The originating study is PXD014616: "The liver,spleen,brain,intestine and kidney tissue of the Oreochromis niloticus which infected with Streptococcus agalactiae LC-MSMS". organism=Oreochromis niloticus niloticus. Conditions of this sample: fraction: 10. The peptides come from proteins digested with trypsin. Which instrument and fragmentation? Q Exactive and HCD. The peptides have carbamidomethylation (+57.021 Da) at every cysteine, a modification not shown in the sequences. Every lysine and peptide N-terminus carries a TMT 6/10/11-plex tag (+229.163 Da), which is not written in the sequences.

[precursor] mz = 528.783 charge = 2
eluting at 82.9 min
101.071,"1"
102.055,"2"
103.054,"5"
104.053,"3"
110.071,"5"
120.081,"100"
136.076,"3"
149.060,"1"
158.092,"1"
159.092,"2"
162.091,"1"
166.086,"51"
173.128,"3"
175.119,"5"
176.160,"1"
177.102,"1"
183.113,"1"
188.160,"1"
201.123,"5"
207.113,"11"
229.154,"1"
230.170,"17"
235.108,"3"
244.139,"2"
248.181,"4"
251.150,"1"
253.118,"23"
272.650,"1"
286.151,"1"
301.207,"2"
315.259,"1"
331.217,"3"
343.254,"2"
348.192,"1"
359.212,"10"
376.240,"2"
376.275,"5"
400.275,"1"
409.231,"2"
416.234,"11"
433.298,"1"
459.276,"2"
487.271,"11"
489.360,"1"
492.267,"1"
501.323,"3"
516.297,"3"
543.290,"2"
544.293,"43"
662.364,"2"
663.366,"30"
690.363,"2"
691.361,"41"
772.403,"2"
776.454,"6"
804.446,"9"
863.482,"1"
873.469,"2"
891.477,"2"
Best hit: EQGFISF, probability 0.50 / EQGFLSF, probability 0.50
Mass alone cannot separate the I and L versions.
Measured neutral mass: 1055.551 Da
Peak annotations for the first candidate: {"Imm-Q": 101.071, "Imm-E": 102.055, "Imm-F": 120.081, "y1+": 166.086, "IS-CO internal": 173.128, "IS-H2O internal": 183.113, "IS internal": 201.123, "intact tag": 230.170, "y2-H2O+": 235.108, "y2+": 253.118, "a1+": 331.217, "y3-H2O+": 348.192, "b1+": 359.212, "a2+": 459.276, "b2+": 487.271, "a3+": 516.297, "b3+": 544.293, "a4+": 663.366, "b4+": 691.361, "a5+": 776.454, "b5+": 804.446, "a6+": 863.482, "b6-H2O+": 873.469, "b6+": 891.477}